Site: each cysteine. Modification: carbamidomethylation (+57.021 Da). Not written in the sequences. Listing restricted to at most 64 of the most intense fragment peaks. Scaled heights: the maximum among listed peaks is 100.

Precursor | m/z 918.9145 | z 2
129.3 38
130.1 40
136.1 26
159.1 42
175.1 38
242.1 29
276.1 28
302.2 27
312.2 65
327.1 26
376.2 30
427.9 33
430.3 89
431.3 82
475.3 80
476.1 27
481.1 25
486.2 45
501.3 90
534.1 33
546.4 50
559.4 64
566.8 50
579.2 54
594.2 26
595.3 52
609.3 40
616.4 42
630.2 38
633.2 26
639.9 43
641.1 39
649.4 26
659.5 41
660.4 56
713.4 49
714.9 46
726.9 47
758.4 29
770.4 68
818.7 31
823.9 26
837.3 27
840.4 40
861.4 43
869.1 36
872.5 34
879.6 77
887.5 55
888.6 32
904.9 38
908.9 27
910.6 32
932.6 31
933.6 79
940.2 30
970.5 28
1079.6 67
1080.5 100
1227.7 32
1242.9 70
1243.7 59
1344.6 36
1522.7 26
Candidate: SDGSFTYFASDIAYHR [0.99]
Elemental formula: C83H113N21O27; Intensity explained: 21%; Cleavages seen: 8 of 15; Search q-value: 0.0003; Protein match: Arginine--tRNA ligase (argS, A9W7L3); Protein positions: 325-340; Order not fixed by the main ion series: S1-T6, S10-D11, H15-R16
Peak assignments:
129.3 38 ?
130.1 40 ?
136.1 26 imm. Y
159.1 42 ?
175.1 38 a2 or y1
242.1 29 b3-H2O
276.1 28 ?
302.2 27 ?
312.2 65 y2
327.1 26 ?
376.2 30 ?
427.9 33 ?
430.3 89 ?
431.3 82 ?
475.3 80 y3
476.1 27 ?
481.1 25 ?
486.2 45 ?
501.3 90 ?
534.1 33 ?
546.4 50 y4
559.4 64 ?
566.8 50 ?
579.2 54 ?
594.2 26 ?
595.3 52 b6
609.3 40 ?
616.4 42 ?
630.2 38 ?
633.2 26 ?
639.9 43 ?
641.1 39 ?
649.4 26 ?
659.5 41 y5
660.4 56 ?
713.4 49 ?
714.9 46 ?
726.9 47 ?
758.4 29 b7
770.4 68 ?
818.7 31 ?
823.9 26 ?
837.3 27 ?
840.4 40 ?
861.4 43 y7
869.1 36 ?
872.5 34 ?
879.6 77 ?
887.5 55 ?
888.6 32 ?
904.9 38 ?
908.9 27 ?
910.6 32 ?
932.6 31 y8
933.6 79 ?
940.2 30 ?
970.5 28 ?
1079.6 67 y9
1080.5 100 ?
1227.7 32 ?
1242.9 70 ?
1243.7 59 ?
1344.6 36 b13-H2O
1522.7 26 ?

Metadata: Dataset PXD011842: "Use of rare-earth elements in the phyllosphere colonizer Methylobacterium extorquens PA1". The sample comes from Methylorubrum extorquens PA1. Experimental condition: strain: PA1; material: bacterial cells. Digestion was done with trypsin. The fragmentation method was HCD, and the measurements were made on Orbitrap Fusion. Fragment masses are of low resolution, good to about 0.5 m/z.